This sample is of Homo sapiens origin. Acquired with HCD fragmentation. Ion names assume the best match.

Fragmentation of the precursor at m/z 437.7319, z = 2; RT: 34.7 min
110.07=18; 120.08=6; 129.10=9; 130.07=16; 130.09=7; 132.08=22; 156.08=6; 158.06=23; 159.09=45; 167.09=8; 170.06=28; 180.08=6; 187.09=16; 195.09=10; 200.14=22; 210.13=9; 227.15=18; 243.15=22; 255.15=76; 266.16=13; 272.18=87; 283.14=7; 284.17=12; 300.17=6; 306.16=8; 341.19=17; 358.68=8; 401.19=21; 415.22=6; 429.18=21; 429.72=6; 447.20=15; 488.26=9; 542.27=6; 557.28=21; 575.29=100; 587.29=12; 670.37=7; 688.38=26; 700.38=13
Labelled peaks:
y2+ +HK 284.17
y3+ +G 341.19
y4+ +F 488.26
y5+ +S 575.29
y6+ +I 688.38
b2+ +WI 300.17
y1-H2O+ 129.10
y1-NH3+ 130.09
y2-H2O+ 266.16
y5-H2O+ 557.28
y6-H2O+ 670.37
a2+ 272.18
GH-CO internal 167.09
GH internal 195.09
Imm-H 110.07
Imm-F 120.08
Imm-W 159.09
ID: WISFGHK [moderate, 80%]; WLSFGHK [very weak, 20%]
The sequence fits with Ile and with Leu.
Observed mass: 873.449 Da